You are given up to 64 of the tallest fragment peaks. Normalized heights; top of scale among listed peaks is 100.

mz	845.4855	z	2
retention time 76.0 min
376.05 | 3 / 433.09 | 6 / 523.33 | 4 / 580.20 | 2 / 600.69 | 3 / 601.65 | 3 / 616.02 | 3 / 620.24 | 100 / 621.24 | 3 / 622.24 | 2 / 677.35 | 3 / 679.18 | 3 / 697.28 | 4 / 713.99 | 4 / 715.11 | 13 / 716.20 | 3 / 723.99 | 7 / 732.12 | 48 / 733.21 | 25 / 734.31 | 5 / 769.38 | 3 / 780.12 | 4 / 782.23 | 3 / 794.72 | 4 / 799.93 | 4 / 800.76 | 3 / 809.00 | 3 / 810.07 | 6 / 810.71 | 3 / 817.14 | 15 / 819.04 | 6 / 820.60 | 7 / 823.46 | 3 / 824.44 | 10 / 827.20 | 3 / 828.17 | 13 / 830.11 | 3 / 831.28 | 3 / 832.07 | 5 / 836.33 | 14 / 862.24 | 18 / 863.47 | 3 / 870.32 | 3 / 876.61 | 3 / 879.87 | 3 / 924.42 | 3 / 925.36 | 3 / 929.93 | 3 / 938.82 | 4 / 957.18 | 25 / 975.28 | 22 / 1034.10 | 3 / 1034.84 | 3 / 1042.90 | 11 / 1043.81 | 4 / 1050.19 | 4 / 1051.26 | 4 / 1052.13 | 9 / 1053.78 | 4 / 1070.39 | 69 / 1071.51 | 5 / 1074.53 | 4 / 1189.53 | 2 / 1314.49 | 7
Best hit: VAESTQVLELPFK[TMT6plex] [firm]
PTMs: a TMT 6/10/11-plex tag on K13
Monoisotopic mass: 1688.9552 Da
Precursor error: +0.8 ppm
Explained intensity: 57%
Backbone bonds with an ion: 6 of 12
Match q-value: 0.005
Species: Bos taurus
Residues whose order the peaks leave open: V1-Q6, P11-F12
Identified fragments:
620.24 → y3
1070.39 → b10
733.21 → y4
957.18 → b9
975.28 → y6
862.24 → y5
836.33 → p-H2O++
828.17 → b8
715.11 → b7
1314.49 → b12
1071.51 → b10 isotope
734.31 → y4 isotope
1074.53 → y7
376.05 → y1
621.24 → y3 isotope
616.02 → b6

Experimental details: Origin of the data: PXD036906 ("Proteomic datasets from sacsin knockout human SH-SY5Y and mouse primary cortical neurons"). Sample organism: Mus musculus. The digest was prepared with trypsin. MS2 fragmentation method: CID. The fragment scans are low resolution (about ±0.5 m/z).